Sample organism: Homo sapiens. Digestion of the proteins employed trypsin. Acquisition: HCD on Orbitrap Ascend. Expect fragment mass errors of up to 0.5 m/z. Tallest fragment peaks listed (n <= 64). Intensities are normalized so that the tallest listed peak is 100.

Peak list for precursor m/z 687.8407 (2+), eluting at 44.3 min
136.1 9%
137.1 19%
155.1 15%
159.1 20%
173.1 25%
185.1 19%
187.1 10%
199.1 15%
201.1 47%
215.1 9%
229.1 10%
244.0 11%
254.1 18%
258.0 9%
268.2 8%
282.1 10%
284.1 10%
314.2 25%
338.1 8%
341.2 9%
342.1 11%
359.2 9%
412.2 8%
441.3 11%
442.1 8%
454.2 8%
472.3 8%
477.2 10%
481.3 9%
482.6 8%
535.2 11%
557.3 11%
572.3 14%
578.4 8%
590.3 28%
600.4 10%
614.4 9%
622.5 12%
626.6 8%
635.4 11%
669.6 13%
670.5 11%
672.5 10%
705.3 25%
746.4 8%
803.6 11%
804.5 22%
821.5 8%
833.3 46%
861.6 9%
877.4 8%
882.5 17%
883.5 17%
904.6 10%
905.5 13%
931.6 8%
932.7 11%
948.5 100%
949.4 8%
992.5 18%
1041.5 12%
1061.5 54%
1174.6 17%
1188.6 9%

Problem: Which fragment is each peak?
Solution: y1+ +R(+10) (185.1), y3+ +YE (477.2), y4+ +L (590.3), y5+ +D (705.3), y6+ +Q (833.3), y7+ +D (948.5), y8+ +I (1061.5), y9+ +I (1174.6), b2+ +AE (201.1), y4-H2O+ (572.3), y7-NH3+ (931.6), a2+ (173.1), y2+ or b3+ (314.2), Imm-Y (136.1), y7+ M+1 (949.4)

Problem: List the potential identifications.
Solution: AEIIDQDLYER(+10), probability 99%

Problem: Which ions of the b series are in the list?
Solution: b2.

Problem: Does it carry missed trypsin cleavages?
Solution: No site was missed.